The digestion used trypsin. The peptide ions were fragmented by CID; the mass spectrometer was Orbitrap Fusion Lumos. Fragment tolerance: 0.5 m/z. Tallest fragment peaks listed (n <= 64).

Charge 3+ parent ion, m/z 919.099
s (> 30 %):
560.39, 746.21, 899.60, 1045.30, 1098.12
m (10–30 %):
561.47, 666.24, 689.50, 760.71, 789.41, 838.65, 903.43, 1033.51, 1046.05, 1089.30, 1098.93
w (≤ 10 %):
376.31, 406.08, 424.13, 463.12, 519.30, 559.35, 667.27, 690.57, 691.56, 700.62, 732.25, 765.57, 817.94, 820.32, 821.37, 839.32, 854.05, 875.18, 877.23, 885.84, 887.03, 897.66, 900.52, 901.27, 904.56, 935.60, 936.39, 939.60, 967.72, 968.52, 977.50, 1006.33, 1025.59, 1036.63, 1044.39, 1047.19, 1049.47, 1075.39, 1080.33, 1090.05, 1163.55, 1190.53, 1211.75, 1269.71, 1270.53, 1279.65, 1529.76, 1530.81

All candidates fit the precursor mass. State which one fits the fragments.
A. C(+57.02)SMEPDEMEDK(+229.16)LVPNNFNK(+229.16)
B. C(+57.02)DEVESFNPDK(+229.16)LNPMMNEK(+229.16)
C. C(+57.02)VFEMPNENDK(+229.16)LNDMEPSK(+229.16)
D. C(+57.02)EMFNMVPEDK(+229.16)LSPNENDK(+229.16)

C.

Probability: 90%
Annotation: 560.39 y(3), 1098.12 b(16)++, 1045.30 y(14)++, 746.21 b(6)-H2O, 760.71 y(9)++, 689.50 y(4), 968.52 b(14)++, 939.60 y(12)++, 1190.53 b(18)++, 935.60 y(6), 1049.47 y(7), 875.18 y(11)++, 817.94 y(10)++, 820.32 y(5), 854.05 b(12)++, 690.57 y(4) isotope, 376.31 y(1)